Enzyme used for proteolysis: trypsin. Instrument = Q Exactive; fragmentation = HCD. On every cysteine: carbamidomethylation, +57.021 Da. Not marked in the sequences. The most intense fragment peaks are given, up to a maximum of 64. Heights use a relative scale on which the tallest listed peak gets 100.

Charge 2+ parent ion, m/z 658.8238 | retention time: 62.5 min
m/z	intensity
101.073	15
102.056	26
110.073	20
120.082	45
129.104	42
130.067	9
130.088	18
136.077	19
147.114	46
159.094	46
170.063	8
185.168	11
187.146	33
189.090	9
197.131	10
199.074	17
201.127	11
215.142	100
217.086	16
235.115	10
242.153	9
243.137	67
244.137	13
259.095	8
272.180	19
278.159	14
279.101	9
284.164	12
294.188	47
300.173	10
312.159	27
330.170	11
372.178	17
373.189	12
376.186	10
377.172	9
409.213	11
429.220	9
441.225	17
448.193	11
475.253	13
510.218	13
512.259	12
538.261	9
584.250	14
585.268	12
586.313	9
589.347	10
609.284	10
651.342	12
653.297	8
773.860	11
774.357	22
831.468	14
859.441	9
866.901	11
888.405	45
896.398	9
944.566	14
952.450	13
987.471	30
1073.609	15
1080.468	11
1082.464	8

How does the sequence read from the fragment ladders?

The 2+ precursor at m/z 658.8238 corresponds to a neutral mass of 1315.633 Da.

For the y series, read from the C-terminus and start from water plus a proton (19.018):
y1 147.114: +128.096 = K
y2 278.159: +131.045 = M
y3 441.225: +163.066 = Y
y4 512.259: +71.034 = A
y6 774.357: +262.098 = a gap consistent with D + F, or M + M
y7 888.405: +114.048 = N
y8 987.471: +99.066 = V
Taking the last y ion from MH+ leaves 329.17 = a stretch of undetermined residues

b ladder, read from the N-terminal end, beginning with a proton (1.007):
b2 217.086: +216.079 = a gap consistent with D + T, or E + S
b3 330.170: +113.084 = L/I

That gives <gap 216.079>LVN<gap 262.098>AYMK; these steps do not settle the rest. Leu and Ile weigh the same, so both are written L.

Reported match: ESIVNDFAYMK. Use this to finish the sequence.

216.079 Da is ES, whose residues add up to 216.075.
262.098 Da is DF, whose residues add up to 262.095.
Total: 1315.612 Da calculated, 1315.633 Da from the precursor.

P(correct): 99%
Annotated peaks: 102.06 -> a(1), 120.08 -> imm F, 129.10 -> y(1)-H2O, 130.09 -> y(1)-NH3, 136.08 -> imm Y, 147.11 -> y(1), 189.09 -> a(2), 199.07 -> b(2)-H2O, 217.09 -> b(2), 278.16 -> y(2), 312.16 -> b(3)-H2O, 330.17 -> b(3), 441.23 -> y(3), 512.26 -> y(4), 774.36 -> y(6), 888.41 -> y(7), 987.47 -> y(8)